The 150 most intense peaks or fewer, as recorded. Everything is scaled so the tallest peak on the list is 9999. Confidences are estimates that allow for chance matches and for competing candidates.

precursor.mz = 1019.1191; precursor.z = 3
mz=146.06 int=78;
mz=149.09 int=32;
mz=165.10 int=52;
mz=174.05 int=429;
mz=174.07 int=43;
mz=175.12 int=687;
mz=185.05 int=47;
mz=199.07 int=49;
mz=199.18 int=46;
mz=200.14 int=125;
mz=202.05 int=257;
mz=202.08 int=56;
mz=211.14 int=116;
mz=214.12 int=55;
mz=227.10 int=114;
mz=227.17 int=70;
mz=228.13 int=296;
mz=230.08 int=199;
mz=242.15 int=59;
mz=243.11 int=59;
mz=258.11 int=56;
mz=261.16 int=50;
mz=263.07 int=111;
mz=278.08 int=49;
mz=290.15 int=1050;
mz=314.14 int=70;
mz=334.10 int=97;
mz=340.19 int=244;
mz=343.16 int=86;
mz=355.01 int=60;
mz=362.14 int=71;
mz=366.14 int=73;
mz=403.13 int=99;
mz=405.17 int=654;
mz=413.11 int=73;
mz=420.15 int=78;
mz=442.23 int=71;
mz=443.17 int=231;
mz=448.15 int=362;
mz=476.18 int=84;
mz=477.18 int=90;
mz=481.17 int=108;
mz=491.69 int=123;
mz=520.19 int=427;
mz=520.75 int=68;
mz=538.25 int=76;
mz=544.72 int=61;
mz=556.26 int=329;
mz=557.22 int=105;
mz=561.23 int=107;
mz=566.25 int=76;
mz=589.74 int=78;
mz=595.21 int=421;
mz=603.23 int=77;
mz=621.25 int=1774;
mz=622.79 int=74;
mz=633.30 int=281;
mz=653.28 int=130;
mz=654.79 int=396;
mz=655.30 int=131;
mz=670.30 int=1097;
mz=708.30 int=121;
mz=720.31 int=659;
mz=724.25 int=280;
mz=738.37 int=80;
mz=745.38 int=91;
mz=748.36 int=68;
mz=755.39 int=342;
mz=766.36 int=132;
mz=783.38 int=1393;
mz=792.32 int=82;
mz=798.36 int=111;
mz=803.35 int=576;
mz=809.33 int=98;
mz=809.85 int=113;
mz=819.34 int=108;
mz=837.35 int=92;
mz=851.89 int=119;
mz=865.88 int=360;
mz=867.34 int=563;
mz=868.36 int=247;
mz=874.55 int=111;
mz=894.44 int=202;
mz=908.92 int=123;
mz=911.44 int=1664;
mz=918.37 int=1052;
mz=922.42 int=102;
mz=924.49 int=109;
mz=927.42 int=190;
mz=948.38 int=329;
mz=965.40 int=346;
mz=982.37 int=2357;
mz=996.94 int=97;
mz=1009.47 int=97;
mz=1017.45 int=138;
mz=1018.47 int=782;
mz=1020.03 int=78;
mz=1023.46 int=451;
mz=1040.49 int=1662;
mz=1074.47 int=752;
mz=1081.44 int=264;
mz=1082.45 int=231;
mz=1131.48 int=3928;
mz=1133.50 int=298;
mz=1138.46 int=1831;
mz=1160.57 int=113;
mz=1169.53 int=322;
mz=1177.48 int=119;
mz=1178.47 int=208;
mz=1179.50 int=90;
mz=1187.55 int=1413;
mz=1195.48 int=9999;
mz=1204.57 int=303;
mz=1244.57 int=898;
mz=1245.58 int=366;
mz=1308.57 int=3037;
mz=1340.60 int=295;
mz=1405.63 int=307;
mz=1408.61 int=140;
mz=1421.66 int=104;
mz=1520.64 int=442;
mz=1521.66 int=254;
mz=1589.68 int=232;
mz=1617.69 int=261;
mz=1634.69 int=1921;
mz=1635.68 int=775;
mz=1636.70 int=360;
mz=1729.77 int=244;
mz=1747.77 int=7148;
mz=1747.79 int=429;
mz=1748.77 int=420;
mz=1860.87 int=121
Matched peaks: 175.12 = y1 | 290.15 = y2 | 405.17 = y3 | 520.19 = y4 | 621.25 = y5 | 720.31 = y6 | 867.34 = y7 | 982.37 = y8 | 491.69 = y8++ | 1081.44 = y9 | 1138.46 = y10 | 1195.48 = y11 | 1308.57 = y12 | 654.79 = y12++ | 1421.66 = y13 | 211.14 = b2 | 340.19 = b3 | 556.26 = b5 | 670.30 = b6 | 783.38 = b7 | 911.44 = b8 | 1040.49 = b9 | 1187.55 = b10 | 1405.63 = b11 | 1520.64 = b12 | 1634.69 = b13 | 1747.77 = b14 | 1860.87 = b15 | 603.23 = y5-H2O | 803.35 = y7-CH4SO | 918.37 = y8-CH4SO | 1017.45 = y9-CH4SO | 1074.47 = y10-CH4SO | 561.23 = y10-NH3++ | 1131.48 = y11-CH4SO | 1177.48 = y11-H2O | 1178.47 = y11-NH3 | 1244.57 = y12-CH4SO | 622.79 = y12-CH4SO++ | 538.25 = b5-H2O | 653.28 = b6-NH3 | 766.36 = b7-NH3 | 1023.46 = b9-NH3 | 1169.53 = b10-H2O | 1617.69 = b13-NH3 | 1729.77 = b14-H2O | 755.39 = a7 | 199.18 = int(LI-CO) | 200.14 = int(NL-CO) | 202.08 = int(DN-CO) | 214.12 = int(GGV) | 227.10 = int(PE) | 227.17 = int(LI) | 228.13 = int(NL) | 230.08 = int(DN) | 242.15 = int(LQ) | 258.11 = int(QE) | 263.07 = int(DM[Oxidation]) | 314.14 = int(PES) | 334.10 = int(W[Dioxidation]D) | 343.16 = int(DNL) | 362.14 = int(VDM[Oxidation]) | 366.14 = int(FW[Dioxidation]) | 443.17 = int(PESE) | 448.15 = int(W[Dioxidation]DN) | 481.17 = int(FW[Dioxidation]D) | 557.22 = int(PESEN) | 595.21 = int(FW[Dioxidation]DN) | 1635.68 = b13 13C | 1636.70 = b13 13C2 | 1748.77 = b14 13C
Best match: LPESENLQEFW[Dioxidation]DNLIGGVDM[Oxidation]VTDDDR (confidence 90%)
Molecular formula: C129H195N33O51S
Calculated mass: 3054.3400 Da
Mass error: -1.5 ppm
Explained intensity: 85%
Protein: Fatty acid synthase (FASN, P49327)
Species: Homo sapiens
Neutral mass: 3054.335 Da
Order not shown by the fragments: L1-P2, S4-E5

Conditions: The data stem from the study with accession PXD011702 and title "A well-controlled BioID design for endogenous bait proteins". Species of origin: Homo sapiens. The study develops a BioID proximity-labelling design for endogenous p53 in which a T2A-BirA* module is knocked into the TP53 locus and a base editor converts T2A cleavage into a p53-BirA* fusion, giving isogenic control and bait populations. Endogenous-design samples are compared with forced overexpression of p53-BirA* and parental controls by label-free quantification after doxorubicin treatment, in biological triplicate. Sample details: strain: HCT116; material: cells; treatment: doxorubicin and biotin; dose: doxorubicin 1 µM; biotin 50 µM; time: 24 h; medium: McCoy's 5A with dialyzed FBS; extract: streptavidin enrichment of biotinylated proteins. The proteins had been digested by trypsin. The instrument used was Q Exactive. Processing: isotope clusters collapsed and converted to charge 1; other peaks left as measured.